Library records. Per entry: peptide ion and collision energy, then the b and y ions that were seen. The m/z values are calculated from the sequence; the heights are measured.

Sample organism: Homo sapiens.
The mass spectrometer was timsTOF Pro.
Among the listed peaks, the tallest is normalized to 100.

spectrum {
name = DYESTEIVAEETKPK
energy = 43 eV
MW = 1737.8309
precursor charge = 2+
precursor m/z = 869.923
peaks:
901.4989 / 100 = y8, 244.1656 / 59 = y2, 408.1401 / 56 = b3, 602.3508 / 52 = y5, 495.1722 / 49 = b4
1266.5372 / 45 = b11, 725.2625 / 42 = b6, 279.0975 / 38 = b2, 372.2605 / 33 = y3, 802.4305 / 33 = y7
1008.4520 / 31 = b9, 1137.4946 / 31 = b10, 1143.6256 / 28 = y10, 473.3082 / 23 = y4, 1331.7053 / 23 = y12
1014.5830 / 18 = y9, 731.3934 / 5 = y6
}

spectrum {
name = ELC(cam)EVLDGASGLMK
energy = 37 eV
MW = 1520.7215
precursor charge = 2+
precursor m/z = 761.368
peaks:
744.3597 / 100 = b6, 403.1646 / 95 = b3, 778.3763 / 62 = y8, 663.3494 / 60 = y7, 278.1533 / 59 = y2
891.4604 / 57 = y9, 1119.5714 / 56 = y11, 535.2908 / 51 = y5, 631.2756 / 25 = b5, 990.5289 / 7 = y10
}

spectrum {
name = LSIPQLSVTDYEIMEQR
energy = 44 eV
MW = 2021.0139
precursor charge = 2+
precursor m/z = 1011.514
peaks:
968.4506 / 100 = y7, 1184.5253 / 91 = y9, 563.2606 / 87 = y4, 676.3447 / 83 = y5, 539.3188 / 82 = b5
1370.6256 / 61 = y11, 1611.7683 / 58 = y13, 1483.7097 / 54 = y12, 1083.4775 / 48 = y8, 1054.5779 / 44 = b10
}

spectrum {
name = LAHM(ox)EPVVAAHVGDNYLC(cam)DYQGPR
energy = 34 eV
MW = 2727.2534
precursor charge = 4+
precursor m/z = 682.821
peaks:
895.3727 / 100 = y7, 779.3776 / 95 = b15^2, 1008.4567 / 88 = y8, 722.3561 / 70 = b14^2, 598.2654 / 64 = b5
620.3151 / 62 = y5, 329.1932 / 59 = y3, 457.2518 / 59 = y4, 794.3865 / 58 = b7, 348.1627 / 55 = b6^2
735.3420 / 47 = y6, 860.9092 / 45 = b16^2, 1035.5292 / 30 = b10, 917.4512 / 16 = b17^2
}

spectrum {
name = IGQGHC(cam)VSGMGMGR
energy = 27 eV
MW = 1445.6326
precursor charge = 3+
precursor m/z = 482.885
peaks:
695.2963 / 100 = y7, 608.2570 / 99 = b12^2, 667.2816 / 60 = y13^2, 794.3647 / 60 = y8, 653.2824 / 45 = b6
608.2643 / 38 = y6, 420.1951 / 33 = b8^2, 546.2308 / 33 = y10^2, 638.7708 / 30 = y12^2, 896.4043 / 28 = b9
551.2429 / 26 = y5, 1148.4758 / 23 = y11, 420.2024 / 18 = y4, 954.3954 / 17 = y9, 1084.4663 / 17 = b11
493.2518 / 11 = b5, 356.1928 / 3 = b4
}

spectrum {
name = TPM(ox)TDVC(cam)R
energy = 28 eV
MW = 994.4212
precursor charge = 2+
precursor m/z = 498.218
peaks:
894.3808 / 100 = y7, 549.2449 / 97 = y4, 650.2927 / 96 = y5, 346.1431 / 88 = b3, 797.3281 / 79 = y6
447.1908 / 70 = b4, 434.2180 / 21 = y3
}

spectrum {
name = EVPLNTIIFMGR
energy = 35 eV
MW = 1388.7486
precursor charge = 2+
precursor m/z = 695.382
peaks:
951.5081 / 100 = y8, 1064.5922 / 79 = y9, 623.3334 / 70 = y5, 1161.6449 / 64 = y10, 363.1809 / 62 = y3
510.2493 / 48 = y4, 736.4174 / 43 = y6, 232.1404 / 42 = y2, 326.1711 / 42 = b3, 553.2980 / 34 = b5
767.4298 / 33 = b7, 837.4651 / 29 = y7
}

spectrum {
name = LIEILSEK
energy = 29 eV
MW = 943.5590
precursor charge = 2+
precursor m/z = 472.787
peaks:
718.3981 / 100 = y6, 831.4822 / 33 = y7, 476.2715 / 32 = y4, 589.3555 / 18 = y5, 356.2180 / 18 = b3
469.3021 / 14 = b4, 276.1554 / 11 = y2, 363.1874 / 6 = y3
}

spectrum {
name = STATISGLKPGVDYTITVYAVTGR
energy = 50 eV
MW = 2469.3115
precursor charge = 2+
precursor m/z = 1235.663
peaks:
731.3934 / 100 = b8, 666.3569 / 81 = y6, 979.5571 / 78 = y9, 1227.6580 / 69 = b13, 866.4730 / 63 = y8
618.3093 / 50 = b7, 859.4883 / 44 = b9, 1514.7849 / 36 = y14, 1243.6681 / 19 = y11, 1358.6951 / 10 = y12
}

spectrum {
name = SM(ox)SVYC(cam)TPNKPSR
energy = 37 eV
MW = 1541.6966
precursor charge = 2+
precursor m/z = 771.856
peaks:
1122.5360 / 100 = y9, 1184.5074 / 95 = b10, 359.2037 / 92 = y3, 698.3944 / 86 = y6, 799.4421 / 75 = y7
601.3416 / 58 = y5, 1221.6045 / 35 = y10
}

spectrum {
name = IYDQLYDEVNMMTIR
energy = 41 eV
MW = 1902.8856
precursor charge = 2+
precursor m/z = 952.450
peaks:
993.4856 / 100 = y8, 389.2507 / 95 = y3, 1139.5255 / 92 = b9, 1271.5759 / 80 = y10, 277.1547 / 77 = b2
392.1816 / 75 = b3, 765.3746 / 74 = y6, 1108.5126 / 72 = y9, 633.3243 / 64 = b5, 1384.6599 / 61 = y11
796.3876 / 60 = b6, 520.2402 / 41 = b4, 1253.5685 / 33 = b10, 520.2912 / 20 = y4, 651.3317 / 11 = y5
}